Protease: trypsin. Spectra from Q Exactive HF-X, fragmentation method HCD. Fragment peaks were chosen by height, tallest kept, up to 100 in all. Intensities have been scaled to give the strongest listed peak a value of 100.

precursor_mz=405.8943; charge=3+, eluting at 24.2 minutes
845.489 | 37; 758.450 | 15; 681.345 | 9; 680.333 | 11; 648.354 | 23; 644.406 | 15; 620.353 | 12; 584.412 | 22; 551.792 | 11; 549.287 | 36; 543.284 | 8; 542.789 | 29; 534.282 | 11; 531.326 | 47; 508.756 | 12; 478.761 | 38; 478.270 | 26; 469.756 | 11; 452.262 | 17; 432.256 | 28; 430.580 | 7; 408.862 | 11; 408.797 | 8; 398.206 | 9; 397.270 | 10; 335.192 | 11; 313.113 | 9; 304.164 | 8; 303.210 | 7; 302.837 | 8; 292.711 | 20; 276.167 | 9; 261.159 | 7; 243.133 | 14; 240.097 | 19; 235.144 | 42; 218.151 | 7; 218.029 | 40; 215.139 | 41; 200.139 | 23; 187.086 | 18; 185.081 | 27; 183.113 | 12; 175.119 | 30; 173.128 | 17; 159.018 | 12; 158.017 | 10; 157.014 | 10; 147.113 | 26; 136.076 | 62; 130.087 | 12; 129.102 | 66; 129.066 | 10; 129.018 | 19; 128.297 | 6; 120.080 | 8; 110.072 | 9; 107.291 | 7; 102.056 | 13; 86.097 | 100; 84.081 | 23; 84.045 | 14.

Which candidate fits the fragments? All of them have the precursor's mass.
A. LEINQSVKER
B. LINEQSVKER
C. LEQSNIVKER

C = LEQSNIVKER.

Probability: 99%
Explained peaks: y1 (175.119); y2 (304.164); y3 (432.256); y4 (531.326); y5 (644.406); y6 (758.450); y7 (845.489); y9^2 (551.792); b2 (243.133); y8-H2O^2 (478.270); y8-NH3^2 (478.761); y9-H2O^2 (542.789); y9-NH3^2 (543.284); a2 (215.139); immonium E-H2O (84.045); immonium K-NH3 (84.081); immonium L/I (86.097); immonium E (102.056)